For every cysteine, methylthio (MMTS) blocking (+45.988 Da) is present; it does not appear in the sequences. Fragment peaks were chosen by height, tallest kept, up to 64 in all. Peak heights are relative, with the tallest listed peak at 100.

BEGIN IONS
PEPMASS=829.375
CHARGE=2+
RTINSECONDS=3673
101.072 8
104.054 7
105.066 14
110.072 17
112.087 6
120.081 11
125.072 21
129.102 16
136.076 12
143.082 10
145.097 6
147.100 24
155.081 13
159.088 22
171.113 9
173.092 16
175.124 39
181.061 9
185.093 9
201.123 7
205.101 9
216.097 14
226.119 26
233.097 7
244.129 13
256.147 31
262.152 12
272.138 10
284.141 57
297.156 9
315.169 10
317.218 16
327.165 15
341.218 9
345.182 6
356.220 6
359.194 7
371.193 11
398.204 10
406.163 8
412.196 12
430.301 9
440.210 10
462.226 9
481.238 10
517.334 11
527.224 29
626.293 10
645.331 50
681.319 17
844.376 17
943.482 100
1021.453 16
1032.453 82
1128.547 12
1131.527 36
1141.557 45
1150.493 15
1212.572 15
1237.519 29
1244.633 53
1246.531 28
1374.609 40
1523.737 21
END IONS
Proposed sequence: PWQDVSTYGSSSTSR - confident, 99%
Modifications: none
Elemental formula: C70H104N20O27
Calculated mass: 1656.7380 Da
Explained intensity: 33%
Measured neutral mass: 1656.735 Da
Order not fixed by the main ion series: P1-W2, S6-T7, G9-T13, S14-R15
Peak annotations: 1032.453 is y10 | 284.141 is b2 | 1374.609 is y13 | 1131.527 is y11 | 256.147 is a2 | 527.224 is b4 | 1246.531 is y12 | 844.376 is y8 | 681.319 is y7 | 412.196 is b3 | 262.152 is y2 | 136.076 is imm Y | 626.293 is b5 | 101.072 is imm Q | 345.182 is y3-H2O | 112.087 is imm R-NH3

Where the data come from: This sample is of Gallus gallus origin. Sample details: strain: specific-pathogen-free White Leghorn; material: spleen; time: 4 days post-infection. The peptides come from proteins digested with trypsin. Tandem mass spectra were obtained on Q Exactive.